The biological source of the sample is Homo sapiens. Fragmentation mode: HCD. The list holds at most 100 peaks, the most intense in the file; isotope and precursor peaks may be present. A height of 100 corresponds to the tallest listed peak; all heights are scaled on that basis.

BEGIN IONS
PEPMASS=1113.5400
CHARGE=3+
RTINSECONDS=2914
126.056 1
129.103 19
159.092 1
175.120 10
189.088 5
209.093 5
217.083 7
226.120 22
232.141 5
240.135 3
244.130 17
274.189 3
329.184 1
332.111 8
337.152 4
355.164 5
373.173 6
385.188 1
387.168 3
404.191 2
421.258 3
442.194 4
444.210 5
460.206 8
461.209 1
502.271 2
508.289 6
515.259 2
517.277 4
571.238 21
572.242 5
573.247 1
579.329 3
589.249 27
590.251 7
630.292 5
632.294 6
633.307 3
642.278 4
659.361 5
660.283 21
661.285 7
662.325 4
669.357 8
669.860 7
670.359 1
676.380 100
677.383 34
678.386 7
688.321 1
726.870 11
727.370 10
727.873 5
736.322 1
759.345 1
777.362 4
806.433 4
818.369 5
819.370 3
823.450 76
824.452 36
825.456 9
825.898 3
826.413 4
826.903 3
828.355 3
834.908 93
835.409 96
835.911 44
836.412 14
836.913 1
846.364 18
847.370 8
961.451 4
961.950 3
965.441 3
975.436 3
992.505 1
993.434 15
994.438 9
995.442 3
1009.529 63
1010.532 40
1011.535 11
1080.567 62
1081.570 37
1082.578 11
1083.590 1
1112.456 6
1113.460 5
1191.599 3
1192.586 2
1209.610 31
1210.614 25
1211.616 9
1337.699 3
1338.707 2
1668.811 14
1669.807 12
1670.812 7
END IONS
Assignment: (+42.01)-VLEASNKDWWWGRSEDKEAWFPASFVR
Confidence: 99%
Also possible: none
Modifications: acetylation on the N-terminus; Chemical formula: C156H216N40O43; Error: +1.1 ppm; Protein match: Spermatogenesis-associated protein 13 (SPATA13, Q96N96); Protein positions: 176-202; Order not shown by the fragments: V1-R13, S14-E15
Explained peaks: y1 175.120, y2 274.189, y3 421.258, y4 508.289, y5 579.329, y6 676.380, y7 823.450, y8 1009.529, y9 1080.567, y10 1209.610, y11 1337.699, y11^2 669.357, y12^2 726.870, y14 1668.811, y14^2 834.908, y8-NH3 992.505, y10-H2O 1191.599, y10-NH3 1192.586, y14-H2O^2 825.898, p^2 1669.807, int(SE-CO) 189.088, int(SE) 217.083, int(KD) 244.130, int(KEA) 329.184, int(SED) 332.111, int(EDK-H2O) 355.164, int(EDK) 373.173, int(EAW) 387.168, int(DKEA) 444.210, int(SEDK) 460.206, int(PASFV) 502.271, Imm-W 159.092, int(SEDK)+i 461.209, y11^2+i 669.860, y11^2+2i 670.359, y6+i 677.383, y6+2i 678.386, y12^2+i 727.370, y12^2+2i 727.873, y7+i 824.452, y7+2i 825.456, y14^2+i 835.409, y14^2+2i 835.911, y14^2+3i 836.412, y8+i 1010.532, y8+2i 1011.535, y9+i 1081.570, y9+2i 1082.578, y9+3i 1083.590, y10+i 1210.614, y10+2i 1211.616, y11+i 1338.707